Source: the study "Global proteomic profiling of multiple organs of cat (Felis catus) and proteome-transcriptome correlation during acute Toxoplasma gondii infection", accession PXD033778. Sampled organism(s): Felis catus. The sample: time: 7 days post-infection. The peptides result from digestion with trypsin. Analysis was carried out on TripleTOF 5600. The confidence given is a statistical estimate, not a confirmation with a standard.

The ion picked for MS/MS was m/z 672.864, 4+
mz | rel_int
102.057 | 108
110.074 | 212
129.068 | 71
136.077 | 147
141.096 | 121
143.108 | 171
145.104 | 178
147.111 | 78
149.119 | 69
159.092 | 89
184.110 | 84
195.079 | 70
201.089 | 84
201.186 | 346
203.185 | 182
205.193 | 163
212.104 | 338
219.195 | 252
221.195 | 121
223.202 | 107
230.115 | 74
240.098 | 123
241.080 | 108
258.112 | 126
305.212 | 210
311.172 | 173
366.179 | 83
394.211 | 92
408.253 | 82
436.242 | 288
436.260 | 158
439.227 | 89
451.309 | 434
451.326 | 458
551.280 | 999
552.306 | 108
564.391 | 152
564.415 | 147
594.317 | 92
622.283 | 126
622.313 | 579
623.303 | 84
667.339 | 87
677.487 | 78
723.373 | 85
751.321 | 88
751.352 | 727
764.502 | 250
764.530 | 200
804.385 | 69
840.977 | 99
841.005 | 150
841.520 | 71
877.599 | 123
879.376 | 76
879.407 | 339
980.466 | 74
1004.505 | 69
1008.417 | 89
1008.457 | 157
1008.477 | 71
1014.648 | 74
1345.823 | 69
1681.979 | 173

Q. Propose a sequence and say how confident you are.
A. {"(itraq8)-MDAEQEPNVQLDHLSLLK(itraq8)": 0.99}

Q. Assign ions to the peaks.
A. 551.280 [b2], 751.352 [b4], 622.313 [b3], 451.326 [y1], 879.407 [b5], 212.104 [PN internal], 110.074 [imm H], 305.212 [tag ion], 764.530 [y4], 311.172 [PNV internal], 436.260 [b1], 1008.457 [b6], 841.005 [y12 2+], 877.599 [y5], 594.317 [a3], 439.227 [PNVQ internal], 667.339 [PNVQLD internal], 366.179 [LDH internal], 408.253 [a1], 677.487 [y3], 1014.648 [y6], 980.466 [a6]

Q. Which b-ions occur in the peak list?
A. b1, b2, b3, b4, b5 and b6.

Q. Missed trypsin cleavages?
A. Missed cleavages: none.

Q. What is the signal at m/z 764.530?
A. What appears at m/z 764.530 is y4, namely the last 4 residues (SLLK), charge 1+.

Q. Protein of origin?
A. Nucleobindin-1 (NUCB1, A0ABI8A8I7), residues 113 to 130.